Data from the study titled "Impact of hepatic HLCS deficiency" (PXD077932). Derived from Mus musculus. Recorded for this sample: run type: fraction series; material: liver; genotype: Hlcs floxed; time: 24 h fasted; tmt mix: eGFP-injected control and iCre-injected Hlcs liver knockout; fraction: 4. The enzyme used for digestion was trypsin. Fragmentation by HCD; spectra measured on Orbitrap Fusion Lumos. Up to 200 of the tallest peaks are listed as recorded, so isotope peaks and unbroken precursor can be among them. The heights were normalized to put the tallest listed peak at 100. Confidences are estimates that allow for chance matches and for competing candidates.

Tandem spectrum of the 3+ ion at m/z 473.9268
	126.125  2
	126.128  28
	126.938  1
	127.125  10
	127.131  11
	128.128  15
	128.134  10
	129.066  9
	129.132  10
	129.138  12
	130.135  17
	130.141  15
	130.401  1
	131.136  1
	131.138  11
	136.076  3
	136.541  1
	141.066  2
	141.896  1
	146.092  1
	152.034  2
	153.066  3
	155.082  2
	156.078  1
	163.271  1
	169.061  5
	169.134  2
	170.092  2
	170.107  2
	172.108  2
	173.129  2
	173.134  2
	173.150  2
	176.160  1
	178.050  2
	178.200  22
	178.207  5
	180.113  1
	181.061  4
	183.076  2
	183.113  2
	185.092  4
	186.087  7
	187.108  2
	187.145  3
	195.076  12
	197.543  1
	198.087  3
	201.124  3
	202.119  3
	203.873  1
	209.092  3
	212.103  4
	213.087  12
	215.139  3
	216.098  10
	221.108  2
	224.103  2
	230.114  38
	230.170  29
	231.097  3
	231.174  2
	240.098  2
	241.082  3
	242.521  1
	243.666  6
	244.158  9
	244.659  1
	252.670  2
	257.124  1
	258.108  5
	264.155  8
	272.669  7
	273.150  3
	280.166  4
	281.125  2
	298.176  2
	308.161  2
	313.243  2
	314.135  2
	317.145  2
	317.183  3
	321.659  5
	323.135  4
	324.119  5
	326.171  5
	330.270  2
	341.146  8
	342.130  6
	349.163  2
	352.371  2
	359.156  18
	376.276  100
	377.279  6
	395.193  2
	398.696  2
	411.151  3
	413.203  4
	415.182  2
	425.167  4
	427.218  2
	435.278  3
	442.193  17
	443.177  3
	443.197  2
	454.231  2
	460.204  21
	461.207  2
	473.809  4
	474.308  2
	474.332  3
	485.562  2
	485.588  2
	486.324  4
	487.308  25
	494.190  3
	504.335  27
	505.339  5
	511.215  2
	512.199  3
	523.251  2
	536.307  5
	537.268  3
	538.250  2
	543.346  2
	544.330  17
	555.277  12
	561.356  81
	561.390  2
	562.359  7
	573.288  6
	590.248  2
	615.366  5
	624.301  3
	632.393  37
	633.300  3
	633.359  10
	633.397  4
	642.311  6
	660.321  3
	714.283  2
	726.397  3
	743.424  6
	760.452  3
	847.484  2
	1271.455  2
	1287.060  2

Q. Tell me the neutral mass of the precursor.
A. From (m/z − 1.00728) × 3 we get 1418.759 Da.

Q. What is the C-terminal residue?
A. Lysine (K)

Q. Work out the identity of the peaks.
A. 376.28 is y_1 +K[TMT6plex], 504.34 is y_2 +Q, 252.67 is y_2²⁺, 561.36 is y_3 +G, 632.39 is y_4 +A, 760.45 is y_5 +Q, 847.48 is y_6 +S, 230.11 is b_2 +TQ, 359.16 is b_3 +E, 460.20 is b_4 +T, 573.29 is b_5 +L, 660.32 is b_6 +S, 486.32 is y_2-H2O, 487.31 is y_2-NH3, 244.16 is y_2-NH3²⁺, 543.35 is y_3-H2O, 544.33 is y_3-NH3, 272.67 is y_3-NH3²⁺, 615.37 is y_4-NH3, 743.42 is y_5-NH3, 212.10 is b_2-H2O, 213.09 is b_2-NH3, 341.15 is b_3-H2O, 342.13 is b_3-NH3, 442.19 is b_4-H2O, 443.18 is b_4-NH3, 555.28 is b_5-H2O, 642.31 is b_6-H2O, 202.12 is a_2, 129.07 is int. AG, 173.13 is int. LS-CO, 183.11 is int. LS-H2O, 186.09 is int. GQ, 187.15 is int. TL-CO, 198.09 is int. SQ-H2O, 201.12 is int. LS, 215.14 is int. TL, 216.10 is int. SQ, 231.10 is int. ET, 240.10 is int. QE-H2O, 257.12 is int. QAG, 258.11 is int. QE, 230.17 is whole tag, 126.13 is reporter ion, 126.13 is reporter ion, 127.13 is reporter ion, 127.13 is reporter ion, 128.13 is reporter ion, 128.13 is reporter ion, 129.13 is reporter ion, 129.14 is reporter ion, 130.14 is reporter ion, 130.14 is reporter ion, 131.14 is reporter ion, 131.14 is reporter ion, 231.17 is whole tag isotope, 244.66 is y_2-NH3²⁺ isotope, 377.28 is y_1 isotope, 443.20 is b_4-H2O isotope, 461.21 is b_4 isotope, 505.34 is y_2 isotope, 562.36 is y_3 isotope, 633.40 is y_4 isotope

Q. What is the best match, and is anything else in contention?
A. TQETLSQAGQK[TMT6plex]
ID confidence: 99%

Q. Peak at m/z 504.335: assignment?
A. What appears at m/z 504.335 is y_2, namely the last 2 residues (QK), charge 1+.

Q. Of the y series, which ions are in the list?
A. y1, y2, y3, y4, y5 and y6.

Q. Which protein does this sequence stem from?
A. Tumor protein D54 (Tpd52l2, Q9CYZ2), residues 129 to 139.